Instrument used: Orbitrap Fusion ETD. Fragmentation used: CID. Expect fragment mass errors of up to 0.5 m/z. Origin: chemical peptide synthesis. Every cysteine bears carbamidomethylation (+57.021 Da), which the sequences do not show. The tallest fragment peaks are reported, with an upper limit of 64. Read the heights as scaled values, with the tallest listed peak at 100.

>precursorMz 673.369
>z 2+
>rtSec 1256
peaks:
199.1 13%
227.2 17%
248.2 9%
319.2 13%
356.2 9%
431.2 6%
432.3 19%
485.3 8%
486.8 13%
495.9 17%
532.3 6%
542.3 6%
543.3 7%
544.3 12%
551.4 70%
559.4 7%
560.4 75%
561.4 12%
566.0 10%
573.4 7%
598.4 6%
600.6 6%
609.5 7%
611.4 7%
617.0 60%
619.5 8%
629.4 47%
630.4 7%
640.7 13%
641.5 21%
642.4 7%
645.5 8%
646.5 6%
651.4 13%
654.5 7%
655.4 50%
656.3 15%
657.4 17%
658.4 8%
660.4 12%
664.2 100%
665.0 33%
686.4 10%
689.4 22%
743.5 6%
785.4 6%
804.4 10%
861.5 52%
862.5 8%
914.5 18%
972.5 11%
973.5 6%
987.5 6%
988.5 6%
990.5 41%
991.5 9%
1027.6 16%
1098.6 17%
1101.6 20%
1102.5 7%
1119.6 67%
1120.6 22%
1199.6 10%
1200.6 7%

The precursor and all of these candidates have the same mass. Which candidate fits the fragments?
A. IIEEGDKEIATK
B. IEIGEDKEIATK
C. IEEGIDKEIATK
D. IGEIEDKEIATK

A

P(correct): 0.99
Peak identities: 664.2: precursor-H2O^2, 560.4: y10^2, 551.4: y10-H2O^2, 1119.6: y10, 617.0: y11^2, 861.5: y8, 990.5: y9, 689.4: y6, 1120.6: y10 iso1, 1101.6: y10-H2O, 432.3: y4, 914.5: b8, 227.2: b2, 495.9: y9^2, 657.4: b6, 1098.6: b10, 1027.6: b9, 486.8: y9-H2O^2, 319.2: y3, 199.1: a2, 561.4: y5, 544.3: y5-NH3, 972.5: y9-H2O, 1199.6: b11, 804.4: y7, 991.5: y9 iso1, 248.2: y2, 356.2: b3, 658.4: b6 iso1, 485.3: b4, 862.5: y8 iso1, 1200.6: b11 iso1, 543.3: y5-H2O, 431.2: y8^2, 785.4: b7, 542.3: b5